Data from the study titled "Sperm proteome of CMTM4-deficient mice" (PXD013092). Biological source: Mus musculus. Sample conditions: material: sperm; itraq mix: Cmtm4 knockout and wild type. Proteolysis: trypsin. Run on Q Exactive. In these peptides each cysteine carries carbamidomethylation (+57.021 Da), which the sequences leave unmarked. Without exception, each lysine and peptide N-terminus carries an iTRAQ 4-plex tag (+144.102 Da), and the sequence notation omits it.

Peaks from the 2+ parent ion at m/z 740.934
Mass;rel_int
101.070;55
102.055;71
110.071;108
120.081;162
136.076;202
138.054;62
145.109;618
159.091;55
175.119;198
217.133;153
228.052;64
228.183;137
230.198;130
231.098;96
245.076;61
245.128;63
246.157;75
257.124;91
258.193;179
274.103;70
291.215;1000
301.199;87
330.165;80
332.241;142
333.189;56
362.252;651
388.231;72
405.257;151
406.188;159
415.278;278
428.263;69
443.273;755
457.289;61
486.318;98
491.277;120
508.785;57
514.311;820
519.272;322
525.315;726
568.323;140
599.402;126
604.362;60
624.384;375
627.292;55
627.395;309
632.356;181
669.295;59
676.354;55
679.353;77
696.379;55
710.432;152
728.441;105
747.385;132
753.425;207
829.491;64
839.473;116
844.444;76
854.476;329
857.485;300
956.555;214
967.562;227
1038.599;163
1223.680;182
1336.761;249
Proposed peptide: LGQALTEVYAK (confidence 0.99)
Explained intensity: 71%
Bonds covered: 9 of 10
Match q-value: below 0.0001
Organism: Mus musculus
Precursor neutral mass: 1479.853 Da
Stretches of unproven order: G2-Q3
Interpreted peaks: 101.070 [imm. Q]; 102.055 [imm. E]; 136.076 [imm. Y]; 145.109 [whole tag]; 230.198 [a1]; 231.098 [internal TE]; 257.124 [internal GQA]; 258.193 [b1]; 291.215 [y1]; 330.165 [internal TEV]; 362.252 [y2]; 415.278 [a3]; 443.273 [b3]; 486.318 [a4]; 514.311 [b4]; 525.315 [y3]; 599.402 [a5]; 624.384 [y4]; 627.395 [b5]; 710.432 [b6-H2O]; 728.441 [b6]; 753.425 [y5]; 829.491 [a7]; 839.473 [b7-H2O]; 854.476 [y6]; 857.485 [b7]; 956.555 [b8]; 967.562 [y7]; 1038.599 [y8]; 1223.680 [y10]